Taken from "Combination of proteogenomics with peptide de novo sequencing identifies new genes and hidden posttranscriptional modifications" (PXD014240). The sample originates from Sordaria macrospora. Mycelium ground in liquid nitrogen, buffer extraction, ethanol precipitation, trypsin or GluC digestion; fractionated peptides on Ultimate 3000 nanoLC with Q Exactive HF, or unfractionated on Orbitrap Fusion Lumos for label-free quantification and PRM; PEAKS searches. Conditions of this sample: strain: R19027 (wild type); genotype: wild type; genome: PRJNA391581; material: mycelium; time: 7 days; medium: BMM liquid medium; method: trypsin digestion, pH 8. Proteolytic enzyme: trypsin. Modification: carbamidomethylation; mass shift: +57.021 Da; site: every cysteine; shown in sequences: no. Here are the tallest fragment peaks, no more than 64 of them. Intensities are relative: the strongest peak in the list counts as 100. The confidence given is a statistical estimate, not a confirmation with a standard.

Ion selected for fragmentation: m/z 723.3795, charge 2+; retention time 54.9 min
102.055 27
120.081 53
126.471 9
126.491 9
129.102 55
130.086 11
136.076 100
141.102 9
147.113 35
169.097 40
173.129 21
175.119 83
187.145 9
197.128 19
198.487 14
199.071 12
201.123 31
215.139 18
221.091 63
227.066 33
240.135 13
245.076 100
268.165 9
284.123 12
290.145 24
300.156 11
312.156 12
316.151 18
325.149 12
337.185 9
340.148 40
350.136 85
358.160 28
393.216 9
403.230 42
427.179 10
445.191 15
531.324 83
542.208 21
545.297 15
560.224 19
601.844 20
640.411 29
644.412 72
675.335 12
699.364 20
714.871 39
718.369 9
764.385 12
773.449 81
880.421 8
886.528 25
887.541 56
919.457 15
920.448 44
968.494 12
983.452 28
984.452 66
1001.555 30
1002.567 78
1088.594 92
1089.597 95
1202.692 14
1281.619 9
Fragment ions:
- 175.119: y1
- 290.145: y2
- 403.230: y3
- 531.324: y4
- 644.412: y5
- 773.449: y6
- 886.528: y7
- 1001.555: y8
- 1088.594: y9
- 245.076: b2
- 358.160: b3
- 445.191: b4
- 560.224: b5
- 227.066: b2-H2O
- 340.148: b3-H2O
- 427.179: b4-H2O
- 542.208: b5-H2O
- 102.055: a1
- 714.871: precursor-NH3²⁺
- 173.129: internal LS-CO
- 201.123: internal LS
- 316.151: internal DLS
- 1089.597: y9+i
Best candidate: EDLSDLEIKLDR
Estimated probability: 0.99
Other possibilities: none close
Molecular formula: C61H104N16O24 | Share of listed intensity explained: 49% | Bonds covered: 10 of 11 | Protein: Dipeptidyl peptidase 3 (SMACR_04358, A0A8S9A2N1) | Stretches of unproven order: E1-D2